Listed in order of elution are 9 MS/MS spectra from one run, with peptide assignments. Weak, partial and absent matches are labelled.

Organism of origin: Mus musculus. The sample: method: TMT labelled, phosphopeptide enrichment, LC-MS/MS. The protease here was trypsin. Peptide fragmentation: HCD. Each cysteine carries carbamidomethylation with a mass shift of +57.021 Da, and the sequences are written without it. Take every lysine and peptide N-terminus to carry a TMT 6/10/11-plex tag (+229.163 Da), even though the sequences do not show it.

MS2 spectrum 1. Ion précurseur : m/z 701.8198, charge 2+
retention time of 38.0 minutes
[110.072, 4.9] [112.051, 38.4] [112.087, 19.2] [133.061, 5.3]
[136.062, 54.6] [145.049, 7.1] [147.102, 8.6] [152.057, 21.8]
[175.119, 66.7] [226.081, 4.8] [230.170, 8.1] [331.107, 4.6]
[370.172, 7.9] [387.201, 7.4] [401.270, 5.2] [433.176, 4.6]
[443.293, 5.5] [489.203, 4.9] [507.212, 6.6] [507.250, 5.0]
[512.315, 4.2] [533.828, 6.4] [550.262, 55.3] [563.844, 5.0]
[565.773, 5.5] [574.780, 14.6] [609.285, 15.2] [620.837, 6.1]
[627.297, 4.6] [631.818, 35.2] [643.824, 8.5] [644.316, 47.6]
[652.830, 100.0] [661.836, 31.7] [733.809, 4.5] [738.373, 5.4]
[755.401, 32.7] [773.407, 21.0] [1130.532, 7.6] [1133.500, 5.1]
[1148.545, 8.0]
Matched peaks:
175.119  y1 +R
387.201  y3 +PD
550.262  y4 +Y
443.293  b2 +GR
370.172  y3-NH3
512.315  b3-H3PO4
755.401  b5-H3PO4
1130.532  b8-H3PO4
565.773  b8-H3PO4 2+
652.830  precursor-H3PO4 2+
112.087  immonium R-NH3
230.170  whole tag
Best candidate: GRS[Phospho]QDYPDR [high]
Precursor error: +0.7 ppm | Neutral mass: 1401.625 Da

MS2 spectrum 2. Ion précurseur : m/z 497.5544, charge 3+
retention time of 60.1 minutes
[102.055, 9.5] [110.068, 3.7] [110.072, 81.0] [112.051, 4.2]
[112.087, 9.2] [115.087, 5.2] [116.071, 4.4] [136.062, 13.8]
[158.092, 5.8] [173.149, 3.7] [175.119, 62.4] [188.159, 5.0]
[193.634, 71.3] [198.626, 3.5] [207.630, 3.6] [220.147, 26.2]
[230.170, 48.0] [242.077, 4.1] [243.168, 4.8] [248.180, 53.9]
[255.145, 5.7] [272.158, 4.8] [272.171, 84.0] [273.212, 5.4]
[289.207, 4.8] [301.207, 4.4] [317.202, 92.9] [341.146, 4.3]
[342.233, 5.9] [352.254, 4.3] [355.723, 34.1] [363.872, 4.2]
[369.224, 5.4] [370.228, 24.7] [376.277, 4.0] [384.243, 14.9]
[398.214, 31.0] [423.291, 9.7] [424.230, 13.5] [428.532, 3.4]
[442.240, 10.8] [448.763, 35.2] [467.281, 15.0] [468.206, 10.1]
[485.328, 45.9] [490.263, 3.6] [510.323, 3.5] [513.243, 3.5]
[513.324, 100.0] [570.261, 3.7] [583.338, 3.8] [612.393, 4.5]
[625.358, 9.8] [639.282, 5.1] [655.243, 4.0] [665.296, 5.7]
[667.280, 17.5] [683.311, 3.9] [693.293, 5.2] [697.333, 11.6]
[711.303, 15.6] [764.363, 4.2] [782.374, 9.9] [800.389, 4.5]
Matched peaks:
175.119  y1 +R
272.171  y2 +P
655.243  y5 +DTS[Phospho]
317.202  b1 +S
513.324  b3 +PV
612.393  b4 +V
158.092  y1-NH3
255.145  y2-NH3
442.240  y4-H3PO4
289.207  a1
485.328  a3
112.087  immonium R-NH3
230.170  whole tag
Best candidate: SPVVS[Phospho]GDTS[Phospho]PR [fairly high] or SPVVS[Phospho]GDT[Phospho]SPR [very low]
These differ only in where the modification sits.
Precursor error: -0.3 ppm | Neutral mass: 1489.641 Da

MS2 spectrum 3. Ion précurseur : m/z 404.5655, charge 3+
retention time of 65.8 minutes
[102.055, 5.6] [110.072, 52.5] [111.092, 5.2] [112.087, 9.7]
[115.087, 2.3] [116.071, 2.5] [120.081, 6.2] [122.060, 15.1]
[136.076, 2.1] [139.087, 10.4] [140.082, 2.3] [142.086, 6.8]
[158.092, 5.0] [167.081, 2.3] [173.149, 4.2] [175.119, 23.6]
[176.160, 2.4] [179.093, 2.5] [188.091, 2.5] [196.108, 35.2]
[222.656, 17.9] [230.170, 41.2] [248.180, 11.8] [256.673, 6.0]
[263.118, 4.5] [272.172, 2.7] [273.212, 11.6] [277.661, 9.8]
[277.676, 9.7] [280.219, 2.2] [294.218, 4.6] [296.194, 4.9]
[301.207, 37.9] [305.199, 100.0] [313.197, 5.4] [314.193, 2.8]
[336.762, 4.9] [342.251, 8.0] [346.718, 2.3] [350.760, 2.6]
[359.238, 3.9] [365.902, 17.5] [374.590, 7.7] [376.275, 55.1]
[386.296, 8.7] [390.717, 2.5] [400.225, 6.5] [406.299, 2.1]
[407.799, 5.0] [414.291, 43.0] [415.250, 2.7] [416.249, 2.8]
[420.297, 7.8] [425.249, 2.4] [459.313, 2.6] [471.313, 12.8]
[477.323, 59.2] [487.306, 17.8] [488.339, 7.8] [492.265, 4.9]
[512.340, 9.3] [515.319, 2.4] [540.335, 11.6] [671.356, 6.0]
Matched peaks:
376.275  y1 +K
477.323  y2 +T
301.207  b1 +A
414.291  b2 +L
471.313  b3 +G
459.313  y2-H2O
540.335  b4-H3PO4
273.212  a1
386.296  a2
230.170  whole tag
Best candidate: ALGS[Phospho]PTK [high]
Precursor error: +1.5 ppm | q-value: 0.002 | Neutral mass: 1210.675 Da

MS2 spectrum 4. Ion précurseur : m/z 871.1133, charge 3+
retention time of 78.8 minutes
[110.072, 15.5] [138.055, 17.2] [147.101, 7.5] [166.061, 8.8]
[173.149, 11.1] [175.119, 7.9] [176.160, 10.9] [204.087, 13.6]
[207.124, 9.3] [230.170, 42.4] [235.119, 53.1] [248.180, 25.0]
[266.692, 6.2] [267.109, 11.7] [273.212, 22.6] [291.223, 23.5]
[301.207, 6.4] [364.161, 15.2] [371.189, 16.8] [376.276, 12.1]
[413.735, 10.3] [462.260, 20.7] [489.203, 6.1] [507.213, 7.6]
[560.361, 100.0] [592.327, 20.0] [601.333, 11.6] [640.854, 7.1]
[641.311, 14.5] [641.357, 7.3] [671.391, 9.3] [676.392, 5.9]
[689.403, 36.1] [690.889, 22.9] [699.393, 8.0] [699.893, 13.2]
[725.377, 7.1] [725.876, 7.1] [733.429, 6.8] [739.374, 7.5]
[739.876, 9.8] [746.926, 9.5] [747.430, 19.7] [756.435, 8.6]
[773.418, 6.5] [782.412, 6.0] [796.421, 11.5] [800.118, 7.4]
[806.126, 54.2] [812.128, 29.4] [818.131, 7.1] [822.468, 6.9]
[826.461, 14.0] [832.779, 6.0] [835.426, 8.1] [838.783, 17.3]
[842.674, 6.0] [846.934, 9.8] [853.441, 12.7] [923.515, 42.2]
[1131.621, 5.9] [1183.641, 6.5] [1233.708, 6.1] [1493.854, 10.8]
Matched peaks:
376.276  y1 +K
560.361  y3 +PS
689.403  y4 +E
826.461  y5 +H
413.735  y5 2+
923.515  y6 +P
462.260  y6 2+
301.207  b1 +A
671.391  y4-H2O
641.311  b8-H3PO4 2+
739.374  b10-H3PO4 2+
273.212  a1
364.161  PHE internal
110.072  immonium H
230.170  whole tag
739.876  b10-H3PO4 2+ M+1
Best candidate: ANS[Phospho]KSEGS[Phospho]PVLPHEPSK [low] or ANSKS[Phospho]EGS[Phospho]PVLPHEPSK [low] or ANS[Phospho]KS[Phospho]EGSPVLPHEPSK [very low]
These differ only in where the modification sits.
Neutral mass: 2610.318 Da

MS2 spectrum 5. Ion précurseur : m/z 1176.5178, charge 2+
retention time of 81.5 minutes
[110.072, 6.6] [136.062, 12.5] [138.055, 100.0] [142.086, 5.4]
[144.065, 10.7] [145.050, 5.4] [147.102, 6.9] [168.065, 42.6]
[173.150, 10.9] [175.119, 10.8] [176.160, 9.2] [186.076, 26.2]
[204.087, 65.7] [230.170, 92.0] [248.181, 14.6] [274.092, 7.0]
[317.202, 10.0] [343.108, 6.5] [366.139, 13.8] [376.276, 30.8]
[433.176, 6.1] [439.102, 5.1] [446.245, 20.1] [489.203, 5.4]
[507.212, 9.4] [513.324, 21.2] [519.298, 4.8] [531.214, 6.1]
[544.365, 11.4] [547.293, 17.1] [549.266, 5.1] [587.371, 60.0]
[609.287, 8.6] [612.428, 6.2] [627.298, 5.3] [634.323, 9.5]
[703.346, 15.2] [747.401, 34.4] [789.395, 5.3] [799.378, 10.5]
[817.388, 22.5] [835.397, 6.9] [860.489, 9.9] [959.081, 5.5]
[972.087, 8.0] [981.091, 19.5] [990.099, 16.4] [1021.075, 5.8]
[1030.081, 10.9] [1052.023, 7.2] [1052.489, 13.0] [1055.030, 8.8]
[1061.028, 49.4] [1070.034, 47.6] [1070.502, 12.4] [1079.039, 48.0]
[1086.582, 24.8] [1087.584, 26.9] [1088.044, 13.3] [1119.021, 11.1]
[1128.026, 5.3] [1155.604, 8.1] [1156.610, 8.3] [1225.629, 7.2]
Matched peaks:
376.276  y1 +K
587.371  y3 +PN
747.401  y4 +C
860.489  y5 +I
1086.582  y7 +PE
627.298  y8 2+ +S[Phospho]
317.202  b1 +S
446.245  b2 +E
547.293  b3 +T
634.323  b4 +S
835.397  b6 +SN
1155.604  y8-H3PO4
703.346  b5-H2O
817.388  b6-H2O
519.298  a3
230.170  whole tag
1087.584  y7 M+1
1156.610  y8-H3PO4 M+1
Best candidate: SETSSNPS[Phospho]S[Phospho]PEICPNK [medium] or SETSS[Phospho]NPSS[Phospho]PEICPNK [very low]
These differ only in where the modification sits.
Neutral mass: 2351.021 Da

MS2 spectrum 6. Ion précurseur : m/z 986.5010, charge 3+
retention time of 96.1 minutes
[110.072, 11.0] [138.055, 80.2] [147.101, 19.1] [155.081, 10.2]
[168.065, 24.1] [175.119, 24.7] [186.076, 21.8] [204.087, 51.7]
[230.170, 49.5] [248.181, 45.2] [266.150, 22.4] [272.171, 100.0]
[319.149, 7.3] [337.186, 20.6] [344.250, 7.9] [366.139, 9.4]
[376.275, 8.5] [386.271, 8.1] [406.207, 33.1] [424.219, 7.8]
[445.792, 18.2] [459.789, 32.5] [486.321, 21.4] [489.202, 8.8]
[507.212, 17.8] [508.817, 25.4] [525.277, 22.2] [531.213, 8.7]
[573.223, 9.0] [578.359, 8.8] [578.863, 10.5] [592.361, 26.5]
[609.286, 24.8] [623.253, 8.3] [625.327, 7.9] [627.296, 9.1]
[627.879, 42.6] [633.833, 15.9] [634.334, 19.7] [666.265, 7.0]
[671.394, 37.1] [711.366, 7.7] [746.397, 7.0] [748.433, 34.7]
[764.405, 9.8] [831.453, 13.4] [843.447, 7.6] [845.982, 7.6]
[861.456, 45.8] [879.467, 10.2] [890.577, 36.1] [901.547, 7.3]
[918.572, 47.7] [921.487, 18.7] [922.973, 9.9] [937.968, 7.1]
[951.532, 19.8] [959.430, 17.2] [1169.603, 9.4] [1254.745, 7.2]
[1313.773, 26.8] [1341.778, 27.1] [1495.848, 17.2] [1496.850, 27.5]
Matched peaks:
175.119  y1 +R
272.171  y2 +P
623.253  y5 +PSS[Phospho]
959.430  y9
386.271  b1 +R
918.572  b7
459.789  b7 2+
592.361  b10 2+ +PPA
1254.745  b11 +A
627.879  b11 2+
1341.778  b12 +S
671.394  b12 2+
1495.848  b14 +PG
748.433  b14 2+
525.277  y5-H3PO4
764.405  y8-H3PO4
861.456  y9-H3PO4
901.547  b7-NH3
890.577  a7
266.150  APP internal
337.186  PPAA internal
424.219  PPAAS internal
230.170  whole tag
1496.850  b14 M+1
Best candidate: RAPPGPLPPAASPGPPAAS[Phospho]PPAAPSS[Phospho]PR [fairly high] or RAPPGPLPPAASPGPPAAS[Phospho]PPAAPS[Phospho]SPR [very low]
These differ only in where the modification sits.
Precursor error: +8.4 ppm | Neutral mass: 2956.481 Da

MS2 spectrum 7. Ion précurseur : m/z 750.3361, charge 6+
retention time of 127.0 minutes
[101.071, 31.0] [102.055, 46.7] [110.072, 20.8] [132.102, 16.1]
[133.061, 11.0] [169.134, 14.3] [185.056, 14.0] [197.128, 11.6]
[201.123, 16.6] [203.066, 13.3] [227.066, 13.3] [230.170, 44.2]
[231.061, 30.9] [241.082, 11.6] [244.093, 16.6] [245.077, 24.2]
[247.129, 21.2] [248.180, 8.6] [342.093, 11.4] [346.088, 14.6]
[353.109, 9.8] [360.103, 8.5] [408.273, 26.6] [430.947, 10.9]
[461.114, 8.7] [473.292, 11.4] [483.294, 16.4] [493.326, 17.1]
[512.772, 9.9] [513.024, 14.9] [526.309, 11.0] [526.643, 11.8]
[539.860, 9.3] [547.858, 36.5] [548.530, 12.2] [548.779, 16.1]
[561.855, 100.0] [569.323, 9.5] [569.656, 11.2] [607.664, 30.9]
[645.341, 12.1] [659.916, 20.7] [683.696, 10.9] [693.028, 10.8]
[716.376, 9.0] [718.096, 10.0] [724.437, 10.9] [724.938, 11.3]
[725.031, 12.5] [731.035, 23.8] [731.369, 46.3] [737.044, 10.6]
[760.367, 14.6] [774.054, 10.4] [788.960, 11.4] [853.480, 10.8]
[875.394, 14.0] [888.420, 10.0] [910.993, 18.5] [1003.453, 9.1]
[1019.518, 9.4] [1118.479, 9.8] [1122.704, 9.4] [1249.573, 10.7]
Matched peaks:
132.102  y1 +I
247.129  y2 +D
1019.518  y7
1249.573  y9 +DD
408.273  b3 2+ +LKD
493.326  b5 2+ +LG
1122.704  b6 +H
561.855  b6 2+
659.916  b8 2+ +PV
724.437  b9 2+ +E
483.294  b9 3+
788.960  b10 2+ +E
526.309  b10 3+
853.480  b11 2+ +E
569.323  b11 3+
910.993  b12 2+ +D
607.664  b12 3+
342.093  EDD-H2O internal
346.088  DDD internal
360.103  EDD internal
461.114  DDDD internal
645.341  DGDK internal
716.376  DKDQ internal
101.071  immonium Q
102.055  immonium E
110.072  immonium H
230.170  whole tag
526.643  b10 3+ M+1
569.656  b11 3+ M+1
724.938  b9 2+ M+1
Best candidate: LKDLGHPVEEEDES[Phospho]GDQEDDDDEIDDGDKDQDI [fairly high]
Precursor error: +1.9 ppm | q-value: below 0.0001 | Neutral mass: 4495.973 Da

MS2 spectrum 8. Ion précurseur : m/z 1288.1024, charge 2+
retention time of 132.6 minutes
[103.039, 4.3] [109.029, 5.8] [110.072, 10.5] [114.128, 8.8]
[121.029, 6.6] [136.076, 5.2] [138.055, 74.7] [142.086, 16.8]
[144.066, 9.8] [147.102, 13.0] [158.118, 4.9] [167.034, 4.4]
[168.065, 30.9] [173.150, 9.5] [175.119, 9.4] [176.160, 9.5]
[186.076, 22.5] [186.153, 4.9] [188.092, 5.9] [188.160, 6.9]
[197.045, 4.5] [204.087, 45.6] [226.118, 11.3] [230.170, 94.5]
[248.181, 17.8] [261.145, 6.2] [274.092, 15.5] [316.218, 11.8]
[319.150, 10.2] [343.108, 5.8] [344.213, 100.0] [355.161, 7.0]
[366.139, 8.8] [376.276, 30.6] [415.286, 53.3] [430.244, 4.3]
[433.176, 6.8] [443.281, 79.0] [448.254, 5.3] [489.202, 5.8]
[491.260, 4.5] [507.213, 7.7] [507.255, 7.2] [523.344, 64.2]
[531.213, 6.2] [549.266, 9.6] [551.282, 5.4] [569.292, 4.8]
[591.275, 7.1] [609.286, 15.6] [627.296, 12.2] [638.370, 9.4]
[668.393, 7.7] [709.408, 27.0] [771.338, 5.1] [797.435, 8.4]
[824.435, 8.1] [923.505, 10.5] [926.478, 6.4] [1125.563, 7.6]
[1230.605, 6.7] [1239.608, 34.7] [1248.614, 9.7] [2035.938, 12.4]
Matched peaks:
376.276  y1 +K
523.344  y2 +F
638.370  y3 +D
709.408  y4 +A
824.435  y5 +D
923.505  y6 +V
1125.563  y8 +SD
344.213  b1 +N
443.281  b2 +V
668.393  b4 +PQ
797.435  b5 +E
926.478  b6 +E
316.218  a1
415.286  a2
355.161  PQE internal
230.170  whole tag
Best candidate: NVPQEES[Phospho]LEDSDVDADFK [fairly high]
Precursor error: +4.7 ppm | Neutral mass: 2574.190 Da

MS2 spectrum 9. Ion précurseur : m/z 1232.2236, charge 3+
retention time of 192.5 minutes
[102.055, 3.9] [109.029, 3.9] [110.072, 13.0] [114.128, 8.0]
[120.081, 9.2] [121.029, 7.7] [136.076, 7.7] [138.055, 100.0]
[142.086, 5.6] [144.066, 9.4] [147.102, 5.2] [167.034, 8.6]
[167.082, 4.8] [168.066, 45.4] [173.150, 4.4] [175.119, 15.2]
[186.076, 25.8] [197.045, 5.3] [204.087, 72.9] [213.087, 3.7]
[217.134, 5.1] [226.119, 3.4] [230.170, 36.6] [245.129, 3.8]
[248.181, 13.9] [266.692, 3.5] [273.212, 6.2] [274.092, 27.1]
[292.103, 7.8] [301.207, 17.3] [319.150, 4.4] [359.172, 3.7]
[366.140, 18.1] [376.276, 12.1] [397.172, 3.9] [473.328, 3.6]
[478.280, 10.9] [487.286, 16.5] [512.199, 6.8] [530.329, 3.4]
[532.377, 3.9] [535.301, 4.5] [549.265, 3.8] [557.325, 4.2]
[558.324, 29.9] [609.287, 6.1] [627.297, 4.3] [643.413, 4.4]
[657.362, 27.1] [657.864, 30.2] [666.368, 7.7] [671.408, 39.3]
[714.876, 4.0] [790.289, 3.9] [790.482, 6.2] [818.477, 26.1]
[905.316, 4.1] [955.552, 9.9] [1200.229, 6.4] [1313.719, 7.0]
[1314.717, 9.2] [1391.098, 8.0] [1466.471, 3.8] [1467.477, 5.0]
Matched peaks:
175.119  y1 +R
532.377  y2 +K
266.692  y2 2+
301.207  b1 +A
487.286  b2 +W
558.324  b3 +A
671.408  b4 +L
818.477  b5 +F
955.552  y6-H3PO4
478.280  y6-H3PO4 2+
535.301  y7-H3PO4 2+
1313.719  y9-H3PO4
657.362  y9-H3PO4 2+
714.876  y10-H3PO4 2+
273.212  a1
530.329  a3
643.413  a4
790.482  a5
359.172  PFN internal
397.172  PPSD internal
512.199  PPSDD internal
102.055  immonium E
120.081  immonium F
136.076  immonium Y
230.170  whole tag
657.864  y9-H3PO4 2+ M+1
1314.717  y9-H3PO4 M+1
Best candidate: AWALFPPSDDYDDTDDDDPFNPQES[Phospho]KR [fairly high]
Precursor error: +8.1 ppm | Neutral mass: 3693.649 Da